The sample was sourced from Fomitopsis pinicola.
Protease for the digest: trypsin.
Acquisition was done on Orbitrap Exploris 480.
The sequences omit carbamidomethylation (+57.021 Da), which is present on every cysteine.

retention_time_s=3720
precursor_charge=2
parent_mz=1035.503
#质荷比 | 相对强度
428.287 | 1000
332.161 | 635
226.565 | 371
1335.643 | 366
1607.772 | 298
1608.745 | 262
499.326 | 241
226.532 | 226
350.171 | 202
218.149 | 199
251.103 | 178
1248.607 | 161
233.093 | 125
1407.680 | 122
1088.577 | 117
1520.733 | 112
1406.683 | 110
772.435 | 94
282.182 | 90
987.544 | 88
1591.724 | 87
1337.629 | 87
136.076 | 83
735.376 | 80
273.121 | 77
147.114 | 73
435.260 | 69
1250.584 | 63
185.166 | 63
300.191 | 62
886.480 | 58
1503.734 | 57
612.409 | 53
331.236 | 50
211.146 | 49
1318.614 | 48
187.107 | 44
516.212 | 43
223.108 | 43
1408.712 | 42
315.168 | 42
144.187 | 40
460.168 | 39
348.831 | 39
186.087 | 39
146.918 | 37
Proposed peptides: {"YSVISNASCTTNCLAPLAK": 0.99}
Calculated mass: 2068.9922 Da
Explained intensity: 76%
Cleavages seen: 17 of 18
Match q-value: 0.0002
From protein: Glyceraldehyde-3-phosphate dehydrogenase (FOMPIDRAFT_1024445, S8FB90)
Stretches of unproven order: Y1-S2
Ion assignments: {"147.114": "y1 +K", "218.149": "y2 +A", "331.236": "y3 +L", "428.287": "y4 +P", "499.326": "y5 +A", "612.409": "y6 +L", "772.435": "y7 +C", "886.480": "y8 +N", "987.544": "y9 +T", "1088.577": "y10 +T", "1248.607": "y11 +C", "1335.643": "y12 +S", "1406.683": "y13 +A", "1520.733": "y14 +N", "1607.772": "y15 +S", "251.103": "b2 +YS", "350.171": "b3 +V", "735.376": "b7", "1318.614": "y12-NH3", "233.093": "b2-H2O", "332.161": "b3-H2O", "223.108": "a2", "186.087": "int NA", "187.107": "int SV", "211.146": "int PL", "273.121": "int SNA", "282.182": "int LAP", "300.191": "int SVI", "315.168": "int ISN", "136.076": "Imm-Y", "1407.680": "y13 13C"}